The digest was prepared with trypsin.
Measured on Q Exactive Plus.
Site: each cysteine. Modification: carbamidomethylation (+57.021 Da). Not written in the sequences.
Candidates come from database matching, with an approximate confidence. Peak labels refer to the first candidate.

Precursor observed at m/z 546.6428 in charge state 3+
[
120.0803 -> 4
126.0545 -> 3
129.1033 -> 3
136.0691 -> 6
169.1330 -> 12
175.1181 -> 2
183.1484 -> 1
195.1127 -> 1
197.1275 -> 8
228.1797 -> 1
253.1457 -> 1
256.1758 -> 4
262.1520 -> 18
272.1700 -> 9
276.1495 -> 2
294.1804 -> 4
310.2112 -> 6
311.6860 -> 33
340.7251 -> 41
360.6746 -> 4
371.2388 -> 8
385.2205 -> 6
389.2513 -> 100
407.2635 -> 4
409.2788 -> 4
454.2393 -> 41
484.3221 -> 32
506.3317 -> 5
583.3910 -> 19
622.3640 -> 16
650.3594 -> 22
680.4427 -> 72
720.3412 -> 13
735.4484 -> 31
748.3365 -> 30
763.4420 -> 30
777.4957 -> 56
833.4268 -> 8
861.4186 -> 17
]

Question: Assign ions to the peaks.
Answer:
* 120.0803 = b2-NH3++
* 169.1330 = PV-CO internal
* 175.1181 = y1
* 195.1127 = PP internal
* 197.1275 = PV internal
* 228.1797 = a2
* 256.1758 = b2
* 272.1700 = y2
* 276.1495 = b5-H3PO4++
* 294.1804 = PPV internal
* 310.2112 = PVL internal
* 340.7251 = y6++
* 371.2388 = y3
* 385.2205 = b3
* 389.2513 = y7++
* 407.2635 = PVLP internal
* 409.2788 = PVLV internal
* 454.2393 = b4-H3PO4
* 484.3221 = y4
* 506.3317 = PPVLV internal
* 583.3910 = y5
* 650.3594 = b6-H3PO4
* 680.4427 = y6
* 720.3412 = a6
* 748.3365 = b6
* 763.4420 = b7-H3PO4
* 777.4957 = y7
* 833.4268 = a7
* 861.4186 = b7

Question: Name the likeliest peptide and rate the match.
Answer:
  RVES[Phospho]PVLPPVLVPR - near certain

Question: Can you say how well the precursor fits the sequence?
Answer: Compared with the calculated m/z (546.6428), the error amounts to 0.0 ppm.

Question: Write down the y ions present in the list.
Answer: y1, y2, y3, y4, y5, y6 and y7.

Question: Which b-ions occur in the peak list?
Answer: b2, b3, b6 and b7.

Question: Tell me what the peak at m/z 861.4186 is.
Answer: Peak m/z 861.4186 -> b7: the first 7 residues (RVESPVL), charge 1+.